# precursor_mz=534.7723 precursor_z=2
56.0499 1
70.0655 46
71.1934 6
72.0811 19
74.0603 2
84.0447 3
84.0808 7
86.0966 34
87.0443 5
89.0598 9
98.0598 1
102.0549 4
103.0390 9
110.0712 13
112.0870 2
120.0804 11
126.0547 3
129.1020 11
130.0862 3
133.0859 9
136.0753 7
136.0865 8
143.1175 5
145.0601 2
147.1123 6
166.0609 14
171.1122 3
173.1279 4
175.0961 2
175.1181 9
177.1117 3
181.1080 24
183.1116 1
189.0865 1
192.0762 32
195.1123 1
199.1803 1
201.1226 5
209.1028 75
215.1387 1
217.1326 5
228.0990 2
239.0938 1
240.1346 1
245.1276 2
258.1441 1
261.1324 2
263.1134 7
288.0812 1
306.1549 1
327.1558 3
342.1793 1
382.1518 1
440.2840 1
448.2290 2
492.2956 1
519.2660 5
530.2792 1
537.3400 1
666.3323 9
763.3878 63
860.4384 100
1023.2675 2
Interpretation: AHPPFASWR - firm
Calculated mass: 1067.5301 Da; Share of listed intensity explained: 60%; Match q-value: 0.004; Protein match: Beta-galactosidase (lacZ, P00722); Measured neutral mass: 1067.530 Da; Termini: one end was not made by the enzyme; Order not shown by the fragments: A1-H2, S7-W8
Interpreted peaks:
  860.4384 y7
  209.1028 b2
  763.3878 y6
  70.0655 immonium P
  181.1080 a2
  110.0712 immonium H
  120.0804 immonium F
  666.3323 y5
  175.1181 y1
  217.1326 int(PF-CO)
  519.2660 y4
  245.1276 int(PF)
  112.0870 immonium R-NH3
  448.2290 y3
  195.1123 int(PP)
  306.1549 b3
  342.1793 int(PPF)

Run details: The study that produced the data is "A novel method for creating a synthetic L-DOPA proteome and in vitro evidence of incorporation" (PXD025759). The specimen is from Homo sapiens. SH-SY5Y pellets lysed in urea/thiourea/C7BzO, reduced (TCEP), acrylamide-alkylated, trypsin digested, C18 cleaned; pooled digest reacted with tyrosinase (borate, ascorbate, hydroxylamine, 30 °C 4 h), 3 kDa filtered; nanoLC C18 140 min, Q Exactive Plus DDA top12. Experimental condition: strain: SH-SY5Y; material: cell lysate tryptic digest (pooled, untreated cells); treatment: tyrosinase conversion; dose: tyrosinase:peptide 2:1. Enzymatic digestion was performed using trypsin.